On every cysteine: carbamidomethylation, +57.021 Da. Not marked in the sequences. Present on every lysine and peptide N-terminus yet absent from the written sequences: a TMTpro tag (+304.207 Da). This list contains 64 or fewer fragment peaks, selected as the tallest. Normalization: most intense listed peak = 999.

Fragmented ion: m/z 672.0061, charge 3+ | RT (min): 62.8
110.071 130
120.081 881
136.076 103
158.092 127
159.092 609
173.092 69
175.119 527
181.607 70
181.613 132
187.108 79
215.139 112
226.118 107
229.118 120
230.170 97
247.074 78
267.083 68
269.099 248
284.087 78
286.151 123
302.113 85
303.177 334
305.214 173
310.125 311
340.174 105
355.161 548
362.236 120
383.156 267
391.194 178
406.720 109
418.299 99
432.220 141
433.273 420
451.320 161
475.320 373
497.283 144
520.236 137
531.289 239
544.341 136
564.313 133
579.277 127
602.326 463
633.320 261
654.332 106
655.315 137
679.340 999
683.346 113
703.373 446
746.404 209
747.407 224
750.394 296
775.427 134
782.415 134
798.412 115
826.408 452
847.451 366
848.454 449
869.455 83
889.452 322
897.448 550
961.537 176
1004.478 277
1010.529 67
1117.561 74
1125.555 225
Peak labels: 175.119: y(1); 303.177: y(3); 432.220: y(4); 531.289: y(5); 602.326: y(6); 703.373: y(7); 889.452: y(8); 1004.478: y(9); 1117.561: y(10); 433.273: b(1); 564.313: b(2); 679.340: b(3); 826.408: b(4); 897.448: b(5); 1010.529: b(6); 1125.555: b(7); 158.092: y(1)-NH3; 286.151: y(3)-NH3; 798.412: a(4); 869.455: a(5); 173.092: TA internal; 229.118: ID internal; 247.074: MD internal; 302.113: DW internal; 120.081: imm. F; 159.092: imm. W; 305.214: tag ion
Top hit: QMDFAIDWTAVEAGR
Reliability: 99%
Modifications: only the fixed ones; Calculated mass: 2012.9951 Da; Mass error: +0.7 ppm; Share of listed intensity explained: 55%; Bonds covered: 13 of 14; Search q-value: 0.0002; Organism: Homo sapiens; Precursor neutral mass: 2012.996 Da

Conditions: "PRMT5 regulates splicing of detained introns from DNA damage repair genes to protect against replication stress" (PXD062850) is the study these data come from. The sample was sourced from Homo sapiens. Conditions of this sample: material: Merkel cell carcinoma cells. Enzyme used for proteolysis: trypsin. MS/MS on Orbitrap Eclipse, fragmentation by HCD.